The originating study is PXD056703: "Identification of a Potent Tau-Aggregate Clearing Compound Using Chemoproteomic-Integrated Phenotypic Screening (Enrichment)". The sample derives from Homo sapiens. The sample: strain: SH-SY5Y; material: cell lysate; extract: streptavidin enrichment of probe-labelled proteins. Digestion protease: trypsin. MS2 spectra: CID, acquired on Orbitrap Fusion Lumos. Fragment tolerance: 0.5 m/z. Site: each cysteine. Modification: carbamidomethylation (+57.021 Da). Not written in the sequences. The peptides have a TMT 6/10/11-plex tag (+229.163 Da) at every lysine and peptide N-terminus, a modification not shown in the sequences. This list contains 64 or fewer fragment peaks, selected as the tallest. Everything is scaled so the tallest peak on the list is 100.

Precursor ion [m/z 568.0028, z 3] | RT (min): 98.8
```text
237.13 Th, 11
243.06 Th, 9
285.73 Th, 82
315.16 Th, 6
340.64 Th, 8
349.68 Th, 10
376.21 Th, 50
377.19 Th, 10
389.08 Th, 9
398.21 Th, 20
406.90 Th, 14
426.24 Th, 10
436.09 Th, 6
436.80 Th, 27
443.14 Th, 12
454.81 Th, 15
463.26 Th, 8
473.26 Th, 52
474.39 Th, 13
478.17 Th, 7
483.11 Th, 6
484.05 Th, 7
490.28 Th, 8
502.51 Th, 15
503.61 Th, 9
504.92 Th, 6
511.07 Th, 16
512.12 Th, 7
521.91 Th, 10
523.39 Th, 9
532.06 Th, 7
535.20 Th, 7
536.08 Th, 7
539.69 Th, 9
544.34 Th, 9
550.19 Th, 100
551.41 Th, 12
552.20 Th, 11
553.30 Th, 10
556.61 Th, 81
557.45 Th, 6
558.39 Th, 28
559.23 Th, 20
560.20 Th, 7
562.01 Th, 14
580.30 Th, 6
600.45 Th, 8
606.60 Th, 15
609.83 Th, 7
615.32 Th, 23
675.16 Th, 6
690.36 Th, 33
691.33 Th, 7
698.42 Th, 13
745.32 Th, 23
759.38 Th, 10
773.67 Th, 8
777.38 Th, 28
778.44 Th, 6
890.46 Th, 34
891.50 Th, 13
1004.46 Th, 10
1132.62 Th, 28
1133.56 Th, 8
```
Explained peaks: y2^2 at 237.13 | y3^2 at 285.73 | y4^2 at 349.68 | y1 at 376.21 | y1 isotope at 377.19 | b5^2 at 389.08 | y5^2 at 406.90 | b6-18^2 at 436.80 | y6^2 at 463.26 | y2 at 473.26 | y2 isotope at 474.39 | prec-18^3 at 562.01 | b9^2 at 615.32 | b4 at 690.36 | b4 isotope at 691.33 | y4 at 698.42 | b5-18 at 759.38 | b5 at 777.38 | b5 isotope at 778.44 | b6 at 890.46 | b6 isotope at 891.50 | b7 at 1004.46 | b8 at 1132.62 | b8 isotope at 1133.56
Ranking:
1. AEFLSLNQPPK | 0.99
Calculated mass: 1700.9867 Da
Precursor error: -0.1 ppm
Protein: Inactive phospholipid phosphatase 7 (PLPP7, Q8NBV4)
Protein positions: 20-30
Neutral mass: 1700.987 Da
Residues whose order the peaks leave open: A1-L4